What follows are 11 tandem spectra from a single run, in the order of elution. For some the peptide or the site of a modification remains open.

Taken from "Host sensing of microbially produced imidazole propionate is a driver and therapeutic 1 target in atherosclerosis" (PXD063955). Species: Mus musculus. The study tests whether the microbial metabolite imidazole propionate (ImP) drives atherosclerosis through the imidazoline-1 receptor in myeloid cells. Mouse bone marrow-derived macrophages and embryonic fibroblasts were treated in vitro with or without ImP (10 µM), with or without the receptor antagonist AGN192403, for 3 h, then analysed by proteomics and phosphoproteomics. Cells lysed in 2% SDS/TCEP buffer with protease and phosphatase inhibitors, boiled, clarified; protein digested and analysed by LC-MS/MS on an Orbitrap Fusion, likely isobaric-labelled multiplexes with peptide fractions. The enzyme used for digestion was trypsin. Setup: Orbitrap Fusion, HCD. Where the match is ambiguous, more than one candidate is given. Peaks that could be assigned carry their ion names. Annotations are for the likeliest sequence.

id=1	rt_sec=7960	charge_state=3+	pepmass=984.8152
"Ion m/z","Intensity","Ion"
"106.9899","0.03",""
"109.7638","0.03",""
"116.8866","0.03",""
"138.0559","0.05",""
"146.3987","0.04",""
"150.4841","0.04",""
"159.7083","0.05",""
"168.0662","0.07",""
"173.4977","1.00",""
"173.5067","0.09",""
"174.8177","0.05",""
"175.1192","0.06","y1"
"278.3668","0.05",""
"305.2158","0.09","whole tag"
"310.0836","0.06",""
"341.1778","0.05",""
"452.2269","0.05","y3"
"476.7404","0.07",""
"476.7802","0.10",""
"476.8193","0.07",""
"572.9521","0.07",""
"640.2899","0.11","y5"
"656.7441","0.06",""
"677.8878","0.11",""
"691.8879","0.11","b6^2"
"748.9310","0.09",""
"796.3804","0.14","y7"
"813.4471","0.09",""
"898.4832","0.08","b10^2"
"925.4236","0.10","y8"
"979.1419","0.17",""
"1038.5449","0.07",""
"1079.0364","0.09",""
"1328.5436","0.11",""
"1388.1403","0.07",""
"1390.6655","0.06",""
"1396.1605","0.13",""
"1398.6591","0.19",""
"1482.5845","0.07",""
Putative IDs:
- [+304.2071]-EK[+304.2071]LNEC[+57.0215]LEGNC[+57.0215]AEGVGMNYR isolated at M+1 65%
- [+304.2071]-EK[+304.2071]LNEC[+57.0215]LEGN[+0.9840]C[+57.0215]AEGVGMNYR 20%
Either deamidation, or the instrument picked a heavier isotope.
Source protein: Prothrombin (F2, P00735)
Organism: Bos taurus

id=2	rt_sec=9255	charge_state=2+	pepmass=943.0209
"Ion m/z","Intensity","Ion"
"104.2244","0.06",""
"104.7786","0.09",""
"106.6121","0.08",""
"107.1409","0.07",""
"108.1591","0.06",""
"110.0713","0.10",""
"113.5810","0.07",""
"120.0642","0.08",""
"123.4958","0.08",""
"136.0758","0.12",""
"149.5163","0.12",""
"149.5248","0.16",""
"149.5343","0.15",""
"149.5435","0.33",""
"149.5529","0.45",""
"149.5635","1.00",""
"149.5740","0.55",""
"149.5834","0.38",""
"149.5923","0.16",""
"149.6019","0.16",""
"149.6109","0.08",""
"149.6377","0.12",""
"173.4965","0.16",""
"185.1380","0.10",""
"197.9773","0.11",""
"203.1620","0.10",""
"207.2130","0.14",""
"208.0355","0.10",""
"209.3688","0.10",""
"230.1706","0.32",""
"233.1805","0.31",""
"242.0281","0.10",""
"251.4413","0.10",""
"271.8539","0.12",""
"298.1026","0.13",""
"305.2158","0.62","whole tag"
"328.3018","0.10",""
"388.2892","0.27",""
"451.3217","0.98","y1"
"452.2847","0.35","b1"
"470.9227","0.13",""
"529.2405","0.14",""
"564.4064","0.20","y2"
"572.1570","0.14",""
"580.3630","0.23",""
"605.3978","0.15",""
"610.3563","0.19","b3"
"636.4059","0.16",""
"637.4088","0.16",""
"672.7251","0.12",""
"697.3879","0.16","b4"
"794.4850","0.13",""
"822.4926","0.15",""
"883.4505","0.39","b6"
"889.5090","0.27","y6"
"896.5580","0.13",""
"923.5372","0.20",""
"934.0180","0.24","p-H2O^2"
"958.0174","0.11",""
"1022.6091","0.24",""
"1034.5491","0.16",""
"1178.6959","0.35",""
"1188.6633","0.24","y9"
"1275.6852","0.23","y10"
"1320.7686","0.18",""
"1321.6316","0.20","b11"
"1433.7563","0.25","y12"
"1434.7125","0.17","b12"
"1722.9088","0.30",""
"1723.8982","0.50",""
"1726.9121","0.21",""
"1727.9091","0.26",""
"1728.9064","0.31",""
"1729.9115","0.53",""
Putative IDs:
- [+304.2071]-FSASGELGN[-17.0265]GNIK[+304.2071] 35%
- [+304.2071]-FSASGELGNGN[-17.0265]IK[+304.2071] 35%
Same sequence; the site is what is uncertain.

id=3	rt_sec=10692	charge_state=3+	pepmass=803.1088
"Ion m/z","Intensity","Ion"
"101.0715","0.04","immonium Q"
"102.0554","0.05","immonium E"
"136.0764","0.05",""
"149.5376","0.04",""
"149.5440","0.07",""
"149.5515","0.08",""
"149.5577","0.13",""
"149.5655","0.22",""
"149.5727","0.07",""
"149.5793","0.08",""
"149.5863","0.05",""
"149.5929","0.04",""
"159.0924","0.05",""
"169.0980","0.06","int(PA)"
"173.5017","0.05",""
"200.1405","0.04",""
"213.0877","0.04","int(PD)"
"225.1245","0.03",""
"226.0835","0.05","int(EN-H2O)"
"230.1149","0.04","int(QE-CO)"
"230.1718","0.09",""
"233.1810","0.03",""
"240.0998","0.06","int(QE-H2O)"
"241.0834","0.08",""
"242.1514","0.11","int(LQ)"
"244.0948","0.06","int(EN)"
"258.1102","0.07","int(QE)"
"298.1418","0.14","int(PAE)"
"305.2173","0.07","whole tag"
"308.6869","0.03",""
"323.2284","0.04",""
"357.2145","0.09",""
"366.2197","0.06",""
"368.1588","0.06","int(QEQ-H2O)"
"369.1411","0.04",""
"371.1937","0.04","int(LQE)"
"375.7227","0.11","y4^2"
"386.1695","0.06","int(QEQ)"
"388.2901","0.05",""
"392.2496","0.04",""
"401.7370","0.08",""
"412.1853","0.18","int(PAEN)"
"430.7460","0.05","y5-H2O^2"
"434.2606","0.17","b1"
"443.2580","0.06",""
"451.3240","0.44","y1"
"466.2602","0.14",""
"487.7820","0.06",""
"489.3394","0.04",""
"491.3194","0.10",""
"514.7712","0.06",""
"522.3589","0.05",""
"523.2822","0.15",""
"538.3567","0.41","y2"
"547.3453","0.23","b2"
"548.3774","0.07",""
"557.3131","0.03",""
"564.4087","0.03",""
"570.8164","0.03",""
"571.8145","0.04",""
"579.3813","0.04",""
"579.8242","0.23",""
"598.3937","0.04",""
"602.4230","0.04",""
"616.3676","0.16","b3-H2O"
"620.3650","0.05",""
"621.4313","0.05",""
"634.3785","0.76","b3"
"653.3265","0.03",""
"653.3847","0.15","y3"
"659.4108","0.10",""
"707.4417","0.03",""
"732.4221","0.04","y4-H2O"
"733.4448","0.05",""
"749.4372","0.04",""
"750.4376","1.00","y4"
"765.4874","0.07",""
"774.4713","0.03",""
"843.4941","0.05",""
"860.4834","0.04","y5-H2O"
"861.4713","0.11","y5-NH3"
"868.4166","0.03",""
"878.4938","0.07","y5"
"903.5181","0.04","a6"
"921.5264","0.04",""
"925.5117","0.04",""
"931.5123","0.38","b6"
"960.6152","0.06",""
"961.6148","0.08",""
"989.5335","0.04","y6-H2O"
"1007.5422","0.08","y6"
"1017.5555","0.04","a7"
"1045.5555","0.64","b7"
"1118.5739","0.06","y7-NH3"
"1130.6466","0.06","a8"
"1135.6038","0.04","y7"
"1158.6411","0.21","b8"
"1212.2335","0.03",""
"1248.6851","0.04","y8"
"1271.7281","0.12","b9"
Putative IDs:
- [+304.2071]-EISPAENILQEQPDSK[+304.2071] isolated at M+1 99%
Mods: a TMTpro tag on the N-terminus and a TMTpro tag on K16
Chemical formula: C92[13C]14H174N22[15N]4O36
Source protein: Mitotic checkpoint serine/threonine-protein kinase BUB1 beta (Bub1b, Q9Z1S0)
Organism: Mus musculus

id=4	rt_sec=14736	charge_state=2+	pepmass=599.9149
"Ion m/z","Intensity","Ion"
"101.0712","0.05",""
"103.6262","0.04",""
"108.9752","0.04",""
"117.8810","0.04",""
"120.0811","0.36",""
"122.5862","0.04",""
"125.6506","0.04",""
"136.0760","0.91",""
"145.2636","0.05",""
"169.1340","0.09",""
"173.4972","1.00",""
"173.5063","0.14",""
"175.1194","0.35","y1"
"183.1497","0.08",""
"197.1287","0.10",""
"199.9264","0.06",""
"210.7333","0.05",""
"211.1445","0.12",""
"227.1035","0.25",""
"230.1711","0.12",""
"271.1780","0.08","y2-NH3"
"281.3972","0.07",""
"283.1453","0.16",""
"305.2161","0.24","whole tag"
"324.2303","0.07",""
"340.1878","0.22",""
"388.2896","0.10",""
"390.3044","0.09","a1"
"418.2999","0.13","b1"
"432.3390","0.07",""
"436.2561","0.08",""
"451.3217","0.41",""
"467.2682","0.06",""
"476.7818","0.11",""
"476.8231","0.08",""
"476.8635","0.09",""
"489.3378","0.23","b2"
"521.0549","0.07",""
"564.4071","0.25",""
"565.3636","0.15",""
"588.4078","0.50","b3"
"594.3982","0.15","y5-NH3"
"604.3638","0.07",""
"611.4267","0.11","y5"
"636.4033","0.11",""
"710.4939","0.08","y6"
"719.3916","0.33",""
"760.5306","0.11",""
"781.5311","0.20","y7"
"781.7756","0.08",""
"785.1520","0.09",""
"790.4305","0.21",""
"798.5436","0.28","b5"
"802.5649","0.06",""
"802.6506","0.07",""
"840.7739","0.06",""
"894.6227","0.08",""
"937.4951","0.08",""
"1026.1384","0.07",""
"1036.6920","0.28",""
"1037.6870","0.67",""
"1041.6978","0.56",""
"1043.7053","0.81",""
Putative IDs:
- [+304.2071]-LAVLPLIR 95%
Mods: a TMTpro tag on the N-terminus
Chemical formula: C51[13C]7H104N12[15N]2O12
Source protein: Protein PML (Pml, Q60953)
Organism: Mus musculus

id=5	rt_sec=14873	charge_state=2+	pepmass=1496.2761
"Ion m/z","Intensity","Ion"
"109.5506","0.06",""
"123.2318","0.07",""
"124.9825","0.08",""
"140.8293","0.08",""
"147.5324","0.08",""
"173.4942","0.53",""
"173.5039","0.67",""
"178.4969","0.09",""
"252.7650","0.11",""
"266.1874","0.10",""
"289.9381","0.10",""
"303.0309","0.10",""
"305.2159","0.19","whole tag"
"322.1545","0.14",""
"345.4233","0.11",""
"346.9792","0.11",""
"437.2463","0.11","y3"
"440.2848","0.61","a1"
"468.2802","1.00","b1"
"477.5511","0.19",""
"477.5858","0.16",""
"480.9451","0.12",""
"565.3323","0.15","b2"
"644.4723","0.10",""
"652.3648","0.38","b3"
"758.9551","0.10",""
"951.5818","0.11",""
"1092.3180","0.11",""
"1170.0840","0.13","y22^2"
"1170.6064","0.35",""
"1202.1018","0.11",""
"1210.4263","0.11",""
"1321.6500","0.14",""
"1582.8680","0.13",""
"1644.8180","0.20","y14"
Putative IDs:
- [+304.2071]-YPSPPVGSVSAPNLPTAEENLEYVR isolated at M+1 60%

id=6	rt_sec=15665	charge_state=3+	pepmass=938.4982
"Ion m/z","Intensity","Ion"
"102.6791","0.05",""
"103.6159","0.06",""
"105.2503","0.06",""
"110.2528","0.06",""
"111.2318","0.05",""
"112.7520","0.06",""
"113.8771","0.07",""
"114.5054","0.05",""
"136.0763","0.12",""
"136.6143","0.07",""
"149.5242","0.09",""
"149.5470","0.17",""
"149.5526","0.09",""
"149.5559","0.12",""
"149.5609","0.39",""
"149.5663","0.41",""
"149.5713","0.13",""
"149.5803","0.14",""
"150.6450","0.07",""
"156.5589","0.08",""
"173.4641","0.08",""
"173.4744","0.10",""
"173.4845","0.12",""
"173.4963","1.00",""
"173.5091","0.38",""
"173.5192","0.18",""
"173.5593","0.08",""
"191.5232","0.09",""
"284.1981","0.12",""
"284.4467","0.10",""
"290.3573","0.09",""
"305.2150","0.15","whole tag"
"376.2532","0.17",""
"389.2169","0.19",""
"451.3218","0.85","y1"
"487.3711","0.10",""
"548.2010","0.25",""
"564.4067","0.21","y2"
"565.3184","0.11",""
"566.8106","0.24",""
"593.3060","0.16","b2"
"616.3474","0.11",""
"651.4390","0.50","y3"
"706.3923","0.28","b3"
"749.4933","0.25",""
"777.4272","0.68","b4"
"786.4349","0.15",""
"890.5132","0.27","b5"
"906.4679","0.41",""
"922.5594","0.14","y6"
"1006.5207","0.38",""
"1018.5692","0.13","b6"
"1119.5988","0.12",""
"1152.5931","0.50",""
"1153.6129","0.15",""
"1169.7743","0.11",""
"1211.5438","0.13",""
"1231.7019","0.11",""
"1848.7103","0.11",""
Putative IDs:
- [+304.2071]-C[+57.0215]QLALQNVLNDSDDGDVSLK[+304.2071] isolated at M+1 95%
Mods: a TMTpro tag on the N-terminus, carbamidomethylation on C1 and a TMTpro tag on K20
Chemical formula: C106[13C]14H200N28[15N]4O42S
Source protein: Alpha-ketoglutarate-dependent dioxygenase FTO (Fto, Q8BGW1)
Organism: Mus musculus

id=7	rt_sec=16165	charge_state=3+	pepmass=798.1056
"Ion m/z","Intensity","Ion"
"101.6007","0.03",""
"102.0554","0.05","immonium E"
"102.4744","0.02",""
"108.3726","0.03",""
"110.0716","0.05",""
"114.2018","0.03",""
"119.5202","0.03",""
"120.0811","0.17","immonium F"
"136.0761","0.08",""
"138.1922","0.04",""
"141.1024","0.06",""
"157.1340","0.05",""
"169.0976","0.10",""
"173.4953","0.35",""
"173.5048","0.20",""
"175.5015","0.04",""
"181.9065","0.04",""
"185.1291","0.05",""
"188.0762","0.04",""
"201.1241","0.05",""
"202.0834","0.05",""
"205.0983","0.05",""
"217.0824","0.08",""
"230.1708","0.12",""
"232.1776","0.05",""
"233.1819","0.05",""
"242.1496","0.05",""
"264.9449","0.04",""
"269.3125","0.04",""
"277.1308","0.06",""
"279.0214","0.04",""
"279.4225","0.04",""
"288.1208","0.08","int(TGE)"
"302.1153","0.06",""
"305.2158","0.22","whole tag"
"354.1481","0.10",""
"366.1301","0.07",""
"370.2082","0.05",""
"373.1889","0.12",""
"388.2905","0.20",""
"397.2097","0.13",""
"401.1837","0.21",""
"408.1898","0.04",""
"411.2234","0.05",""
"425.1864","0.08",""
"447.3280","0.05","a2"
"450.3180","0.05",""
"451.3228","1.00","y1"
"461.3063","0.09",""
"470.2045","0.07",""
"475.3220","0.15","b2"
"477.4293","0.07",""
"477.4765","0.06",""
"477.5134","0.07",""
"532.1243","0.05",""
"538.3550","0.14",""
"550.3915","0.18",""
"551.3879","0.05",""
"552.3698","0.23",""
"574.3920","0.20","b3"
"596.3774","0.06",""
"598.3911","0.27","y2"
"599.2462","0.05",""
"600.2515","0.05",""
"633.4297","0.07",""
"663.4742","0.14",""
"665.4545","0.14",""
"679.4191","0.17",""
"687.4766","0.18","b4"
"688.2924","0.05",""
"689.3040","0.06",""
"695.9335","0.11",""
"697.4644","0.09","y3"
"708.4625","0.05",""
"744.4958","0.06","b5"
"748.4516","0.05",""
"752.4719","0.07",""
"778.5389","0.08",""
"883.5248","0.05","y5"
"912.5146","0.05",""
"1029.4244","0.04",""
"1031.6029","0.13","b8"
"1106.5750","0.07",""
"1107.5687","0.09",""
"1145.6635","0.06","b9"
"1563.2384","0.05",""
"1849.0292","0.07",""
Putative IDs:
- [+304.2071]-GIVIGTGENSEFGEVFK[+304.2071] isolated at M+1 95%
Mods: a TMTpro tag on the N-terminus and a TMTpro tag on K17
Chemical formula: C96[13C]14H173N21[15N]4O33
Source protein: Calcium-transporting ATPase type 2C member 1 (Atp2c1, Q80XR2)
Organism: Mus musculus

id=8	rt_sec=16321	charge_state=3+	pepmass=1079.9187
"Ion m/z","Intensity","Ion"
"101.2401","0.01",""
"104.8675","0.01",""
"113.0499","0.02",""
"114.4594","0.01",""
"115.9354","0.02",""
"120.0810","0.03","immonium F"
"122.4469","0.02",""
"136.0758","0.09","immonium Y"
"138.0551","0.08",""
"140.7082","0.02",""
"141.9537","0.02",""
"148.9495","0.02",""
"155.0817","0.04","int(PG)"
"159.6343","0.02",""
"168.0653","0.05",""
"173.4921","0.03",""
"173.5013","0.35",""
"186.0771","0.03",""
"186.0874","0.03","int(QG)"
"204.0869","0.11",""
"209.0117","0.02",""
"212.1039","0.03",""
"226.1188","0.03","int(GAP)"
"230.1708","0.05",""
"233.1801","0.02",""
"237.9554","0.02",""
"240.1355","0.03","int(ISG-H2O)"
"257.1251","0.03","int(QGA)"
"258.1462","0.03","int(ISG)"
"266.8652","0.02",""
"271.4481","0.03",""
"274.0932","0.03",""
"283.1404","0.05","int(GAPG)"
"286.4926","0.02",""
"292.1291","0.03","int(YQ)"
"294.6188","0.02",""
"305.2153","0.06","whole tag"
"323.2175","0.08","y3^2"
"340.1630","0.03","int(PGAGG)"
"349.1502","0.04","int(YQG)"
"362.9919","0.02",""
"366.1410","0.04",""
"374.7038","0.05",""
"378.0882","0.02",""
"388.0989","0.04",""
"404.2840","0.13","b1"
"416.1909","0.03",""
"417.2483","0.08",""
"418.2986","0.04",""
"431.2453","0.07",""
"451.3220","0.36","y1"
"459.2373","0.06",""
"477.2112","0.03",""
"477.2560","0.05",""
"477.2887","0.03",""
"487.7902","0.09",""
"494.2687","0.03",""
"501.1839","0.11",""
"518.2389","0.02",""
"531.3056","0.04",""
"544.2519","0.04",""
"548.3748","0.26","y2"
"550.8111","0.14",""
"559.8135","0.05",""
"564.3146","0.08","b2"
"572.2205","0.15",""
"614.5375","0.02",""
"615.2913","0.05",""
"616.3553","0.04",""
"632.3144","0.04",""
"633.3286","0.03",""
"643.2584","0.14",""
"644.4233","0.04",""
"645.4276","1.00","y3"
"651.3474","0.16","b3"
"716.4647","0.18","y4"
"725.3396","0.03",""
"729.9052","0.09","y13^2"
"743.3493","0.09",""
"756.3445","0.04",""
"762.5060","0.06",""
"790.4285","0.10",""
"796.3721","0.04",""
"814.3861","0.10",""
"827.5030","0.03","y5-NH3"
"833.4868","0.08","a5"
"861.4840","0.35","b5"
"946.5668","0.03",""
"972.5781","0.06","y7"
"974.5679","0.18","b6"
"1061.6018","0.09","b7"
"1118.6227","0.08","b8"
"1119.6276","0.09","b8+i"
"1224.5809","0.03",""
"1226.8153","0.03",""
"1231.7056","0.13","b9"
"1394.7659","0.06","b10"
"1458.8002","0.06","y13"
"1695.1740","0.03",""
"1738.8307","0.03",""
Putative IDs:
- [+304.2071]-VC[+57.0215]SPIISGLYQGAGAPGAGGFGAQAPPK[+304.2071] isolated at M+1 99%
Mods: a TMTpro tag on the N-terminus, carbamidomethylation on C2 and a TMTpro tag on K28
Chemical formula: C133[13C]14H232N34[15N]4O41S

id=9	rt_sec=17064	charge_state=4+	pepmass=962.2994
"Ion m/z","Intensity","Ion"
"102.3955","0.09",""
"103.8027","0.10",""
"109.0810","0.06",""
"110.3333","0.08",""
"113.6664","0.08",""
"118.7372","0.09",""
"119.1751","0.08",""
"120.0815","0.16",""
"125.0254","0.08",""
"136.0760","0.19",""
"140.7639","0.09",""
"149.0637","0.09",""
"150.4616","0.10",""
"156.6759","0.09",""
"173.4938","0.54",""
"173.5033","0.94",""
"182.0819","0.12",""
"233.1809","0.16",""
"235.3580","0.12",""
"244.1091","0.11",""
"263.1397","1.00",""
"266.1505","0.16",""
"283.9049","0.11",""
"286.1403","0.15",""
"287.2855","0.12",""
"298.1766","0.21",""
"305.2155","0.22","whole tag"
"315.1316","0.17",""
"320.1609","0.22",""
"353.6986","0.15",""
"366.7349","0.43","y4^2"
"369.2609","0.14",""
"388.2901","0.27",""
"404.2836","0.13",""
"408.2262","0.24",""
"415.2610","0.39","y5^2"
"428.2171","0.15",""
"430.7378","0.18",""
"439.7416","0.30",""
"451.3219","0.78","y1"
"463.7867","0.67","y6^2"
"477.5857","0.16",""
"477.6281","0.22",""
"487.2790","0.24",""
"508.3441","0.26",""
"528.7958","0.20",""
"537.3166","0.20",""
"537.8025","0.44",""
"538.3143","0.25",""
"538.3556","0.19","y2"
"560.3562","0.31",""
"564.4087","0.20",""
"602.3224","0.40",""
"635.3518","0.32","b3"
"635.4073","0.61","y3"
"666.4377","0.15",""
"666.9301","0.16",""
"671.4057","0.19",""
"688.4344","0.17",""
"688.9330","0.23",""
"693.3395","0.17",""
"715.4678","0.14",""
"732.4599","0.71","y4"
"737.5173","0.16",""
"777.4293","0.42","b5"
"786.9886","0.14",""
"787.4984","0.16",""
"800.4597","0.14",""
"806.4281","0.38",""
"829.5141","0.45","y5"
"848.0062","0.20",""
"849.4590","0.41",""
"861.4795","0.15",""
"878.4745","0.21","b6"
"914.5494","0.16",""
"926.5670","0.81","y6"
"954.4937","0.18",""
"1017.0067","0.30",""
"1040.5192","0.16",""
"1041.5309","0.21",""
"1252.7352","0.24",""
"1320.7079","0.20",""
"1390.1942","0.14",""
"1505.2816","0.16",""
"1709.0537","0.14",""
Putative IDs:
- [+304.2071]-MQAAATLTEVANGIESLGVK[+304.2071]PDLPPPPSK[+304.2071] isolated at M+2 50%
- [+304.2071]-MQAAATLTEVAN[+0.9840]GIESLGVK[+304.2071]PDLPPPPSK[+304.2071] isolated at M+1 40%
Either deamidation, or the instrument picked a heavier isotope.
Source protein: Host cell factor 1 (Hcfc1, Q61191)
Organism: Mus musculus

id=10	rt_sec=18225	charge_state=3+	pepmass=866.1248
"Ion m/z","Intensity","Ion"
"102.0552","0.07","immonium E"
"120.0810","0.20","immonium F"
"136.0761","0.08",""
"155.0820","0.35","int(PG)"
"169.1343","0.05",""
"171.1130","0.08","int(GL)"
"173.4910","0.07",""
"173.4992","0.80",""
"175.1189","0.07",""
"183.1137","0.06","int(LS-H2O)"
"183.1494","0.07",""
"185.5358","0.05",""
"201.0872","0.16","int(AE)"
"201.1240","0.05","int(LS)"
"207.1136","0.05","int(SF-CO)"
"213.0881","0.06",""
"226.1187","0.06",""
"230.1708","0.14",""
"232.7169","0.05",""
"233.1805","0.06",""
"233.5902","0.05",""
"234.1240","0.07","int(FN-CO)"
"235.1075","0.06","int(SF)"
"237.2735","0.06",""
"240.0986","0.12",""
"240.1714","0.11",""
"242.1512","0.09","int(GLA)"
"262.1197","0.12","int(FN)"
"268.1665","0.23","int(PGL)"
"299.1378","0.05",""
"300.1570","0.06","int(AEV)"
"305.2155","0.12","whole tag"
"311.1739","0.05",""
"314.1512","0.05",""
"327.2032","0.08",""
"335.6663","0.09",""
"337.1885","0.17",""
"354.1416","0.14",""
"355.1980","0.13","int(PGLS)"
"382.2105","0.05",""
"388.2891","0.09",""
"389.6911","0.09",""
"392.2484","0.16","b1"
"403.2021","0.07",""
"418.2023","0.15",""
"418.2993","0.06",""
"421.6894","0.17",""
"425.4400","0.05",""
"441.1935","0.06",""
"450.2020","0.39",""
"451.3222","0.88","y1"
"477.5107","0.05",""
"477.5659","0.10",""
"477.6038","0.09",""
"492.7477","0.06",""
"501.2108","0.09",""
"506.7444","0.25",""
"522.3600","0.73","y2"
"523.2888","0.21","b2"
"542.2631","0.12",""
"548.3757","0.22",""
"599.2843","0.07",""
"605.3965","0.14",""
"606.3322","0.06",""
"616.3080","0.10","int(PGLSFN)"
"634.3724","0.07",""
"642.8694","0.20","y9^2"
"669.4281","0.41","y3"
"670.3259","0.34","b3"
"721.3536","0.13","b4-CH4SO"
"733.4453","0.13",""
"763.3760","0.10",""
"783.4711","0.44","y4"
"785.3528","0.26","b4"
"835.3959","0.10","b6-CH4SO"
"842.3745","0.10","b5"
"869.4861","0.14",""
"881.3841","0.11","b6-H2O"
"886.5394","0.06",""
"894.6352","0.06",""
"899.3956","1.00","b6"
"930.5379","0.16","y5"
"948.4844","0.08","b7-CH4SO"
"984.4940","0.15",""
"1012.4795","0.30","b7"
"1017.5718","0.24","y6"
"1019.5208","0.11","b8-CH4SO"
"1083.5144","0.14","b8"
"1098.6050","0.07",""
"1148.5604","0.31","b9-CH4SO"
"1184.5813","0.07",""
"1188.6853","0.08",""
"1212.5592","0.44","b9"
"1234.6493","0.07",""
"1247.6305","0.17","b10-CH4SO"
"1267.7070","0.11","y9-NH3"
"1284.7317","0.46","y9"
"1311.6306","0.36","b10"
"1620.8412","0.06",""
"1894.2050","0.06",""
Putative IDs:
- [+304.2071]-SMM[+15.9949]N[+0.9840]GGLAEVPGLSFNFAK[+304.2071] isolated at M+1 90%
Mods: a TMTpro tag on the N-terminus, oxidation on M3, deamidation on N4 and a TMTpro tag on K19
Chemical formula: C103[13C]14H185N23[15N]4O34S2
Source protein: Peroxisomal multifunctional enzyme type 2 (Hsd17b4, P51660)
Organism: Mus musculus

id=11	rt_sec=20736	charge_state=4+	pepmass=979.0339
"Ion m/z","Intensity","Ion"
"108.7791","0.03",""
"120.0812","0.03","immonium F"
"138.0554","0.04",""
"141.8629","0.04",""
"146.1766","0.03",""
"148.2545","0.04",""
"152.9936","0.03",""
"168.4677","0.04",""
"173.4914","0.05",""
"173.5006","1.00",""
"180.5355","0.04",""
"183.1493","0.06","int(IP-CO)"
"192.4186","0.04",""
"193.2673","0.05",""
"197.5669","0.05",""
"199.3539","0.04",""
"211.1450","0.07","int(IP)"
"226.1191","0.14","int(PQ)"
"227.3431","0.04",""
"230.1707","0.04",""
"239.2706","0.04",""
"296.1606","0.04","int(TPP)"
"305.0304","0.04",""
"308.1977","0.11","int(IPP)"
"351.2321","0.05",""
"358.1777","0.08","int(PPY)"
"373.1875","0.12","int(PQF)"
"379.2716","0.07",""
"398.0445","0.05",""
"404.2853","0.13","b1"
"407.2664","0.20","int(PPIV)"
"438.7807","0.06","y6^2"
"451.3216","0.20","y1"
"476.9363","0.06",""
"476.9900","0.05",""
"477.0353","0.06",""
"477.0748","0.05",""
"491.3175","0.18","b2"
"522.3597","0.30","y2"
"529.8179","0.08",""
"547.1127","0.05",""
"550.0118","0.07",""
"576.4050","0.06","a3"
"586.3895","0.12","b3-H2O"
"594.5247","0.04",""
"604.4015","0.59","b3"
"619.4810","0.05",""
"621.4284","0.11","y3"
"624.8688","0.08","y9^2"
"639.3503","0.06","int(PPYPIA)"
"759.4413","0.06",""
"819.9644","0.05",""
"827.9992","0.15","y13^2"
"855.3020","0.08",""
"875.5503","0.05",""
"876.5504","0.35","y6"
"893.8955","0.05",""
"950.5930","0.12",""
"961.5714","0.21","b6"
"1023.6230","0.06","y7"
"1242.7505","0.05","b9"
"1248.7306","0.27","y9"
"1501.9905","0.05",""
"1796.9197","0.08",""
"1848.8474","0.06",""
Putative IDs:
- [+304.2071]-VSIPPYPIAGGVDDLDEDTPPIVPQFPGTVAK[+304.2071] 90%
Mods: a TMTpro tag on the N-terminus and a TMTpro tag on K32
Chemical formula: C168[13C]14H284N36[15N]4O54
Source protein: Stromal interaction molecule 2 (Stim2, P83093)
Organism: Mus musculus